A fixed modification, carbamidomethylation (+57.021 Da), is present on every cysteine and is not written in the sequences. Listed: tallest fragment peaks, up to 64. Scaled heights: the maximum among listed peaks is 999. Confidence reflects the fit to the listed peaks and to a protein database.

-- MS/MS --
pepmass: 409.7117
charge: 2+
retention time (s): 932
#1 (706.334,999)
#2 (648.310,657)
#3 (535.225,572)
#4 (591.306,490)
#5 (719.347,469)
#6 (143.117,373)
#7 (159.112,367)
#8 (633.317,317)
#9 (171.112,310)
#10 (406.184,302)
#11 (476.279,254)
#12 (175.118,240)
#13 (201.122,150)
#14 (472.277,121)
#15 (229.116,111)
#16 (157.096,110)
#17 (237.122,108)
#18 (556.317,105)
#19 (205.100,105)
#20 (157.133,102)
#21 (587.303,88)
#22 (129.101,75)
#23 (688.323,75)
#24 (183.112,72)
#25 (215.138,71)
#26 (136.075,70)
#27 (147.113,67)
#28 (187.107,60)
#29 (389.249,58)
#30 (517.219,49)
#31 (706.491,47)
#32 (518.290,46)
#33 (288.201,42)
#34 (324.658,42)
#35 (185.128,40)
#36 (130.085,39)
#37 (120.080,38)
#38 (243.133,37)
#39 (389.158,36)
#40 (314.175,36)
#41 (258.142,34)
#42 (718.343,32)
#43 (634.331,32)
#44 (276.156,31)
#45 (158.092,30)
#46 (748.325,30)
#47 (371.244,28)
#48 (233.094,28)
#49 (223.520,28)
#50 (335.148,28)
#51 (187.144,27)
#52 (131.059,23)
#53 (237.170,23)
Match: VAIEACR - 0.50; else VALEACR - 0.50
Assignments, taking the likeliest candidate:
175.118 y1
335.148 y2
406.184 y3
535.225 y4
648.310 y5
324.658 y5²⁺
719.347 y6
171.112 b2
158.092 y1-NH3
389.158 y3-NH3
517.219 y4-H2O
143.117 a2
157.133 internal-AI-CO
185.128 internal-AI
215.138 internal-IE-CO
243.133 internal-IE

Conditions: Source species: Caenorhabditis elegans. The sample: material: embryos; treatment: heat stress (26 °C); extract: GFP-Trap immunoprecipitation. Enzymatic digestion was performed using trypsin. Spectra were recorded on Orbitrap Exploris 480 using HCD fragmentation.